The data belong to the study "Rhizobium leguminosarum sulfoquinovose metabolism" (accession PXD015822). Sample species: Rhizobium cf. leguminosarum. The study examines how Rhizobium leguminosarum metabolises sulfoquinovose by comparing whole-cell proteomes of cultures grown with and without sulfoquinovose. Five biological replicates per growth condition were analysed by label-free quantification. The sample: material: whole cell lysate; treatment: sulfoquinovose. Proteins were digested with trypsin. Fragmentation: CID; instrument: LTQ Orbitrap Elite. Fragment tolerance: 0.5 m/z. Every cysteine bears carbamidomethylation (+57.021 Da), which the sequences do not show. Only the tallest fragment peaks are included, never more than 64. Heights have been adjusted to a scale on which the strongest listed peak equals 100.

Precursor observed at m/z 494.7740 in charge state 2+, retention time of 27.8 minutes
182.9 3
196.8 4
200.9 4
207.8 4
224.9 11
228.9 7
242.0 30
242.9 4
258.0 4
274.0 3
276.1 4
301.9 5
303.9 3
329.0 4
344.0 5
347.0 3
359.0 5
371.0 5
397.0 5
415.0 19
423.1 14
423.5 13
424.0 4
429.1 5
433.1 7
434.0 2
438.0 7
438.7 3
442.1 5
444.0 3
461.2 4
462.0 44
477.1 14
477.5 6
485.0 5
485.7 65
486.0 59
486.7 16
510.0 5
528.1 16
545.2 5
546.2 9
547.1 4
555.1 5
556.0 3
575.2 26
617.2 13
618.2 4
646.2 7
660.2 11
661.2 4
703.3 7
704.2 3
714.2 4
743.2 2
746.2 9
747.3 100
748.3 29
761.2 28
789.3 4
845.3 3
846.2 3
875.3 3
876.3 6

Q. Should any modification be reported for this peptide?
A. No, none to report.

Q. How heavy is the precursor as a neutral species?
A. That works out to 987.533 Da: (m/z − 1.00728) × 2.

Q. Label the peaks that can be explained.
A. {"y3": 359.0, "y5": 545.2, "y6": 660.2, "y7": 747.3, "y8": 875.3, "b2": 242.0, "b3": 329.0, "b4": 444.0, "b7": 743.2, "y5-17": 528.1, "b2-17": 224.9, "prec-18(2+)": 485.7, "y6 iso1": 661.2, "y7 iso1": 748.3}

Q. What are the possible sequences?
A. {"LQSDSVLAR": "probable"}

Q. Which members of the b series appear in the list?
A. b2, b3, b4 and b7.

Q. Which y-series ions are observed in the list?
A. y3, y5, y6, y7 and y8.